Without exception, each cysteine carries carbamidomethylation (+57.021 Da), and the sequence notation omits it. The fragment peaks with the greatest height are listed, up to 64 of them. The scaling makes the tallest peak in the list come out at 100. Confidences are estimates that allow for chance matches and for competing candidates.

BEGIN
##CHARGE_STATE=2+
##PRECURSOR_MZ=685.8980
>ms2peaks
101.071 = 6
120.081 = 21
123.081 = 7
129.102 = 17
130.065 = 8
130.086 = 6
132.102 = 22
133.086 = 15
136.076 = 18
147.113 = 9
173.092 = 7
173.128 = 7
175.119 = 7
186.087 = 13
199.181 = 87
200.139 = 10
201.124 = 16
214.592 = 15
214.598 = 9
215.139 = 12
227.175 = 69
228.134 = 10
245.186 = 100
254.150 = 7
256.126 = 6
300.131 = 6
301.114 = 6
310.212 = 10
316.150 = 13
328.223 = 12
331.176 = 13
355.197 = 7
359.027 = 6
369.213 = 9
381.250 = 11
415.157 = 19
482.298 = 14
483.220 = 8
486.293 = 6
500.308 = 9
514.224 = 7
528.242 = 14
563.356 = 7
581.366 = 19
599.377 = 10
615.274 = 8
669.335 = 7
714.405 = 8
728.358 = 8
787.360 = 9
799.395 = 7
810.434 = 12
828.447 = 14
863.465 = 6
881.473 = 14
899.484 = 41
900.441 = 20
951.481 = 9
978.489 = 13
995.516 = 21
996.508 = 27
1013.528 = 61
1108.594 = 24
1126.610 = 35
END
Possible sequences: {"ILTATVDNANILL": "firm, 99%"}
Calculated mass: 1369.7817 Da; Precursor mass error: -0.2 ppm; Intensity explained: 70%; Bond coverage: 10 of 12; From protein: Keratin, type I cytoskeletal 17 (KRT17, Q04695); Location: 145-157; Residues the ladder does not order: A4-T5
Fragment annotation:
245.186	y2
199.181	a2
227.175	b2
1013.528	b10
899.484	b9
1126.610	b11
996.508	b10-NH3
1108.594	b11-H2O
132.102	y1
995.516	b10-H2O
415.157	internal-DNAN
581.366	b6-H2O
201.124	internal-TV
881.473	b9-H2O
482.298	b5-H2O
828.447	b8
316.150	internal-TVD
186.087	internal-NA
328.223	b3
215.139	internal-LT
810.434	b8-H2O
381.250	b4-H2O
310.212	b3-H2O
228.134	internal-NI
200.139	internal-NI-CO
599.377	b6
500.308	b5
714.405	b7
173.128	internal-TV-CO
173.092	internal-TA
300.131	internal-NAN
301.114	internal-DNA

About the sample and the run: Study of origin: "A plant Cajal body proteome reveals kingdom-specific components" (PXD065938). Sampled organism(s): Nicotiana benthamiana. Sample conditions: material: leaf; extract: streptavidin-enriched biotinylated proteins; treatment: biotin labelling; method: Q Exactive HF, top7; pooled peak list. Proteolytic enzyme: trypsin. The software merged each recognised isotope cluster into one peak at charge 1.